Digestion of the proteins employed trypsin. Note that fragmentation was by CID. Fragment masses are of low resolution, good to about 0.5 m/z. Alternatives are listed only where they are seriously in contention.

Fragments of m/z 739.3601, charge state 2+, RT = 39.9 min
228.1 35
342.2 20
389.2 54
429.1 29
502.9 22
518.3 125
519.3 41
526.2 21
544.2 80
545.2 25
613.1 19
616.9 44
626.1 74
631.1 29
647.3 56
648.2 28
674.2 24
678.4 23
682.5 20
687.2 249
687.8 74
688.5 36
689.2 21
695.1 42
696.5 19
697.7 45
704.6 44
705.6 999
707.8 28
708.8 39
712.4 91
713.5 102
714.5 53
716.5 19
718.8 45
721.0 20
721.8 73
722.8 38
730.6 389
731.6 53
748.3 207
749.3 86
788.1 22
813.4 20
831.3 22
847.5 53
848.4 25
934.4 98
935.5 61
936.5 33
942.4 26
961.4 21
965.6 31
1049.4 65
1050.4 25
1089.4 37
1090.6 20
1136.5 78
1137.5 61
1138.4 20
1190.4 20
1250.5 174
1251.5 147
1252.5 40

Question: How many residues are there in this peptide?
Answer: 13 amino acid residues.

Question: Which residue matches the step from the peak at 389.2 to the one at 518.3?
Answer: Measured gap 129.1 versus residue mass 129.0: a match to glutamate (E).

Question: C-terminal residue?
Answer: Arginine, R.

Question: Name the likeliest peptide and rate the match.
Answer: [+57.0215]-GLNSDSVTEETLR
Estimated probability: 85%

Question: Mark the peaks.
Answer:
ion	m/z
precursor-H2O++	730.6
y6	748.3
y11	1250.5
y11 isotope	1251.5
y4	518.3
y8	934.4
b7-H2O	712.4
y6 isotope	749.3
b5	544.2
y10	1136.5
y9	1049.4
y8 isotope	935.5
y10 isotope	1137.5
y5	647.3
y3	389.2
y7	847.5
y4 isotope	519.3
b10	1089.4
b2	228.1
b4	429.1
y5 isotope	648.2
b9-H2O	942.4
y9 isotope	1050.4
y7 isotope	848.4
b5 isotope	545.2
b8	831.3
b5-H2O	526.2
b3	342.2
y12++	682.5
b8-H2O	813.4
b11	1190.4

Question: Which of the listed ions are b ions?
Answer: b2, b3, b4, b5, b8, b10 and b11.